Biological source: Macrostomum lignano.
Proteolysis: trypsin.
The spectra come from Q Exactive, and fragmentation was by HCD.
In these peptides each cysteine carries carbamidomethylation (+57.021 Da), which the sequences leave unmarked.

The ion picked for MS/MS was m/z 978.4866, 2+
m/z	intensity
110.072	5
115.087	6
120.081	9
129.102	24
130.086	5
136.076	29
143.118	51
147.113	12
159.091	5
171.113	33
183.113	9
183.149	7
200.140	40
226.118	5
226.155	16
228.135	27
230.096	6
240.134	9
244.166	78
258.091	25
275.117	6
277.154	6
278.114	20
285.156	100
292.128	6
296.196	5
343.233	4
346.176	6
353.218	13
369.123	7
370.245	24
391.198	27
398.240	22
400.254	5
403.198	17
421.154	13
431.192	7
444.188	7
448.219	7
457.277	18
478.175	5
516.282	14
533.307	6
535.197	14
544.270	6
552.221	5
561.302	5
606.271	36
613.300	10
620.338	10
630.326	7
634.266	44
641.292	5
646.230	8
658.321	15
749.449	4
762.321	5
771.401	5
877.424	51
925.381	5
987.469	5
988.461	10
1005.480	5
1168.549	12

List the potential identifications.
GLNIYNLYQPCYGGVPK
How sure: 99%

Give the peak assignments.
m/z 285.156: b3
m/z 244.166: y2
m/z 143.118: a2
m/z 877.424: y8
m/z 634.266: int(PCYGGV)
m/z 200.140: int(LN-CO)
m/z 171.113: b2
m/z 136.076: immonium Y
m/z 228.135: int(LN)
m/z 391.198: int(NIY)
m/z 258.091: int(PC)
m/z 370.245: a4
m/z 129.102: y1-H2O
m/z 398.240: b4
m/z 278.114: int(YN)
m/z 457.277: y5
m/z 226.155: y2-H2O
m/z 658.321: b6-NH3
m/z 535.197: int(PCYGG)
m/z 421.154: int(PCY)
m/z 147.113: y1
m/z 1168.549: y10
m/z 988.461: y9-NH3
m/z 620.338: y6
m/z 230.096: int(PC-CO)
m/z 533.307: a5
m/z 292.128: int(YQ)
m/z 277.154: int(IY)
m/z 544.270: b5-NH3
m/z 771.401: b7-NH3
m/z 1005.480: y9
m/z 561.302: b5
m/z 130.086: y1-NH3
m/z 226.118: int(QP)
m/z 400.254: y4
m/z 478.175: int(PCYG)
m/z 343.233: y3

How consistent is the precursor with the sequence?
The m/z calculates to 978.4878, so the error is -1.3 ppm.